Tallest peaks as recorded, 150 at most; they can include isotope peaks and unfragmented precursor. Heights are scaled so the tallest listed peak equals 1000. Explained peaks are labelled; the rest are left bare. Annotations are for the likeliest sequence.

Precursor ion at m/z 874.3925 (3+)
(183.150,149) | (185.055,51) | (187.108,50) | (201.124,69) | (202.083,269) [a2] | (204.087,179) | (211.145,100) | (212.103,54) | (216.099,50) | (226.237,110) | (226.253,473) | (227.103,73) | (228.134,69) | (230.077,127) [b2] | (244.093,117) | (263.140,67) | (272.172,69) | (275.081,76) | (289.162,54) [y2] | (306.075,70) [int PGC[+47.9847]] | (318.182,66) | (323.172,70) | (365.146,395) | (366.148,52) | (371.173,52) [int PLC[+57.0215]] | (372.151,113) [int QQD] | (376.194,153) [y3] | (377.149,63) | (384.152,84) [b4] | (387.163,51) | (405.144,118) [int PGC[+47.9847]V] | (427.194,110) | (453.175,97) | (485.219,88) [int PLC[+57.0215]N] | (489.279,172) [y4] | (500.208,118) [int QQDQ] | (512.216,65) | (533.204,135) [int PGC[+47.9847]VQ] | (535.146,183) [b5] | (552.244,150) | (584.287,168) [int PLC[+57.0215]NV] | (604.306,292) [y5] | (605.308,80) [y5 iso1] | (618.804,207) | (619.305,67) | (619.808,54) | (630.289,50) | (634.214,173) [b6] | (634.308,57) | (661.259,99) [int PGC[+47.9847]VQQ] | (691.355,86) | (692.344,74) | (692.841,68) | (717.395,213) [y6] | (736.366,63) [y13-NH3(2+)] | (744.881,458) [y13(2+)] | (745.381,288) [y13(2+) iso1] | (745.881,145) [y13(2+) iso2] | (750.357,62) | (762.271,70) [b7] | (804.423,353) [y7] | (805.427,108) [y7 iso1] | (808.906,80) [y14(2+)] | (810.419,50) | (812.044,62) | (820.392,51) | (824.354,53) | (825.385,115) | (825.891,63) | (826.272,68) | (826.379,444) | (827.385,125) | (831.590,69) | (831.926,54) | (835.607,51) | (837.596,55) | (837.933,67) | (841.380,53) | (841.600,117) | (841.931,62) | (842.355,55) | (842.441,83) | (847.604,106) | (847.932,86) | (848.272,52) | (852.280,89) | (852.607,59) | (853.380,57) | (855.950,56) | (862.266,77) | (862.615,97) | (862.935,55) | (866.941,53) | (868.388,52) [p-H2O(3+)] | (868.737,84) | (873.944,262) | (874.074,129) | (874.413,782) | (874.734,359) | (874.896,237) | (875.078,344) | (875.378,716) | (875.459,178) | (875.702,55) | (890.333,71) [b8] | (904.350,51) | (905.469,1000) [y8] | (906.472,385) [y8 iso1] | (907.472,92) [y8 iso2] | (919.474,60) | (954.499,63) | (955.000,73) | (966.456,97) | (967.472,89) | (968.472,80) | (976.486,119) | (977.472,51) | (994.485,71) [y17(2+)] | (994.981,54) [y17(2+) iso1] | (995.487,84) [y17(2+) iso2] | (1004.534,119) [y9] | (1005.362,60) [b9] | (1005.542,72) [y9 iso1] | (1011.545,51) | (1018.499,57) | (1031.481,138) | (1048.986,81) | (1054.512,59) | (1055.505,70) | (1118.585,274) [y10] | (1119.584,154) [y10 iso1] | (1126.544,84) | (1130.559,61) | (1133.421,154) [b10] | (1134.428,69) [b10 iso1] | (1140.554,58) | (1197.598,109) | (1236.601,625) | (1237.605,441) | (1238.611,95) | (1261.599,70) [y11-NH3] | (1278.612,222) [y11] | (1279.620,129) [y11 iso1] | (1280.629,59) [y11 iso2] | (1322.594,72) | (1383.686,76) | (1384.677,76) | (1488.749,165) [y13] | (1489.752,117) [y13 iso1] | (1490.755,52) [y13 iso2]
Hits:
#1 DNPGC[+47.9847]VQQDQPLC[+57.0215]NVTSLDLSNR	90%
Formula: C103H169N33O43S2; Calculated mass: 2620.1493 Da; Matched intensity: 39%; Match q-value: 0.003; Observed mass: 2620.156 Da

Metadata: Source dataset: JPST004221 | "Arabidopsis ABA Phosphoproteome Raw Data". Sample source (organism): Arabidopsis thaliana. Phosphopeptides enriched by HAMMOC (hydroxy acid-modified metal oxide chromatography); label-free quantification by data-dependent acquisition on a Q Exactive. Sample conditions: strain: Col-0; genotype: wild type; material: shoot; treatment: abscisic acid (ABA); dose: 50 µM; time: 90 min; extract: phosphopeptide enrichment (HAMMOC). The proteins were cleaved with trypsin. Mass spectrometer: Q Exactive. Fragmentation method: HCD.